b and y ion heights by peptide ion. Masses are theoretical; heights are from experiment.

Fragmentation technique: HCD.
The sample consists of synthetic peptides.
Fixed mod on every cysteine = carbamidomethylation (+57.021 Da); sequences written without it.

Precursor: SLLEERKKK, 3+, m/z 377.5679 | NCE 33
147.11 45 y1
201.12 23 b2
275.21 14 y2
344.73 13 y5²⁺
409.25 21 y6²⁺
465.79 100 y7²⁺
522.33 6 y8²⁺
559.40 10 y4
688.45 28 y5
817.49 41 y6
930.57 3 y7

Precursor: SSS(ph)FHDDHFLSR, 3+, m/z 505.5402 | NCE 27
175.07 14 b2
175.12 8 y1
261.66 7 y4²⁺
262.15 13 y2
330.18 13 y5²⁺
342.07 2 b3
375.24 42 y3
387.70 29 y6²⁺
445.21 19 y7²⁺
513.74 63 y8²⁺
522.30 52 y4
587.28 100 y9²⁺
659.36 11 y5
670.77 13 y10²⁺
741.22 3 b6
774.39 6 y6
889.42 17 y7
993.31 2 b8
1026.48 2 y8

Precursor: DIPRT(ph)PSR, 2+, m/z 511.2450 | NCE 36
175.12 53 y1
229.12 7 b2
262.15 7 y2
359.20 100 y3
397.19 34 y6²⁺
482.27 5 b4
793.37 6 y6

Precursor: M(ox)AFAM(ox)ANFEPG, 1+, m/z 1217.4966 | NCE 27
173.09 4 y2
219.08 17 b2
366.15 24 b3
437.19 32 b4
584.22 42 b5
634.28 4 y6
655.26 40 b6
769.30 40 b7
781.32 6 y7
852.36 42 y8
916.37 55 b8
999.42 3 y9
1045.41 100 b9
1142.46 2 b10

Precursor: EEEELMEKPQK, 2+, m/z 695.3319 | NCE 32
147.11 15 y1
259.09 71 b2
275.17 6 y2
372.22 100 y3
380.70 3 y6²⁺
388.14 19 b3
437.25 8 y7²⁺
500.32 39 y4
501.77 5 y8²⁺
517.18 16 b4
566.29 11 y9²⁺
629.36 34 y5
630.26 6 b5
630.81 6 y10²⁺
760.40 67 y6
873.49 40 y7
890.34 1 b7
1002.53 22 y8
1131.57 20 y9
1243.55 2 b10

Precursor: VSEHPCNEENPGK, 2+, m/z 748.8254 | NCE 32
147.11 14 y1
187.11 3 b2
204.13 14 y2
301.19 95 y3
415.23 15 y4
453.21 46 b4
522.72 14 y9²⁺
544.27 6 y5
591.25 29 y10²⁺
598.74 3 b10²⁺
655.78 4 y11²⁺
673.32 3 y6
699.29 16 y12²⁺
787.36 7 y7
824.34 6 b7
947.39 7 y8
953.38 12 b8
1044.44 100 y9
1082.42 21 b9
1181.50 4 y10
1196.46 49 b10
1350.54 4 b12

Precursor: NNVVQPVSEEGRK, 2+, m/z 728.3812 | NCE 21
147.11 2 y1
229.09 40 b2
328.16 90 b3
360.24 6 y3
427.23 50 b4
489.28 6 y4
515.27 6 y9²⁺
555.29 29 b5
564.80 11 y10²⁺
614.34 15 y11²⁺
618.32 3 y5
655.33 2 b12²⁺
671.36 4 y12²⁺
705.35 11 y6
751.41 5 b7
804.42 2 y7
901.47 100 y8
1029.53 55 y9
1096.53 4 b10
1128.60 45 y10
1227.67 6 y11

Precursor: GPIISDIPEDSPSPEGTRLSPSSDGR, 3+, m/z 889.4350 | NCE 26
155.08 11 b2
232.14 25 y2
268.17 22 b3
347.17 1 y3
381.25 7 b4
434.20 2 y4
468.28 3 b5
566.79 2 y11²⁺
583.31 11 b6
618.28 1 y6
679.84 1 y13²⁺
696.39 12 b7
771.88 5 y15²⁺
815.40 28 y16²⁺
872.91 5 y17²⁺
937.43 2 y18²⁺
985.96 100 y19²⁺
1042.50 14 y20²⁺
1100.01 10 y21²⁺
1132.57 1 y11
1143.53 28 y22²⁺
1200.07 11 y23²⁺
1256.61 2 y24²⁺

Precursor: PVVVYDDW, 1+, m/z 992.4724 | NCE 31
197.13 59 b2
205.10 8 y1
296.20 100 b3
320.12 10 y2
395.27 29 b4
435.15 3 y3
558.33 4 b5
598.21 5 y4
673.36 6 b6
697.28 3 y5
788.38 5 b7

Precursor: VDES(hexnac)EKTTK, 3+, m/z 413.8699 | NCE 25
147.11 18 y1
215.10 100 b2
248.16 14 y2
513.25 14 y7²⁺
570.77 16 y8²⁺

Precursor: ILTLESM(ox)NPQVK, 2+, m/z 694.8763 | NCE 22
147.11 38 y1
227.18 66 b2
246.18 11 y2
328.22 46 b3
374.24 3 y3
441.31 10 b4
471.29 43 y4
474.73 6 y8²⁺
531.27 10 y9²⁺
570.35 20 b5
581.79 100 y10²⁺
585.34 21 y5
638.33 18 y11²⁺
657.38 4 b6
732.37 13 y6
804.42 4 b7
819.40 48 y7
918.46 10 b8
948.45 48 y8
1061.53 21 y9
1143.57 3 b10
1162.58 47 y10
1242.64 12 b11
1275.66 2 y11